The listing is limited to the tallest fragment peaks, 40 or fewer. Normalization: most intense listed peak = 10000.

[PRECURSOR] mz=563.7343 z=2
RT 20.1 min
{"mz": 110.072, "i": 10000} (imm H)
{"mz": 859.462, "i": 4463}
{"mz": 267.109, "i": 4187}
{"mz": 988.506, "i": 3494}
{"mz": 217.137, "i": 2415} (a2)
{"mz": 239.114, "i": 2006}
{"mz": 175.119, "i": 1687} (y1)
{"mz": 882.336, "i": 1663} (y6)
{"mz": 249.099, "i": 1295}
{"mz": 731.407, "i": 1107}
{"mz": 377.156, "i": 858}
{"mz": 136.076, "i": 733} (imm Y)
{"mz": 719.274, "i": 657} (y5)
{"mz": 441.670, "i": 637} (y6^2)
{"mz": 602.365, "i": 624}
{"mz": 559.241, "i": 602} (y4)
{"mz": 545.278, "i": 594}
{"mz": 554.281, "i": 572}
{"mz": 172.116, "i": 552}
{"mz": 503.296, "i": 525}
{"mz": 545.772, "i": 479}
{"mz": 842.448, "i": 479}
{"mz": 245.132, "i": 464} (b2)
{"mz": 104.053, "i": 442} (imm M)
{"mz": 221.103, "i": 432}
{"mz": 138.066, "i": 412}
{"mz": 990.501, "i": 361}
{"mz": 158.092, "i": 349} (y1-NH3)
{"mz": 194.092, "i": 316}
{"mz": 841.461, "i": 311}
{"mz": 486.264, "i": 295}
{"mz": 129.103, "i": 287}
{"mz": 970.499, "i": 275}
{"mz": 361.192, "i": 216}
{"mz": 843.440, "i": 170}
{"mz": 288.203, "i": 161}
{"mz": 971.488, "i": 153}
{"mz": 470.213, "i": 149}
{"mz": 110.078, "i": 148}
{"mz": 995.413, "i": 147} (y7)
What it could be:
- MIYC(cam)SHC(cam)R (almost certain, 99%)
Molecular formula: C45H71N15O13S3
Matched intensity: 44%
Cleavages seen: 5 of 7
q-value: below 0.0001
From protein: Glypican-4 (GPC4, O75487)
Measured neutral mass: 1125.454 Da
Order taken from the database: S5-C7

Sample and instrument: Taxonomy: Homo sapiens. Sample details: material: tumor tissue; clinical group: adamantinomatous craniopharyngioma. enzyme=trypsin. The peptide ions were fragmented by HCD; the mass spectrometer was Q Exactive Plus.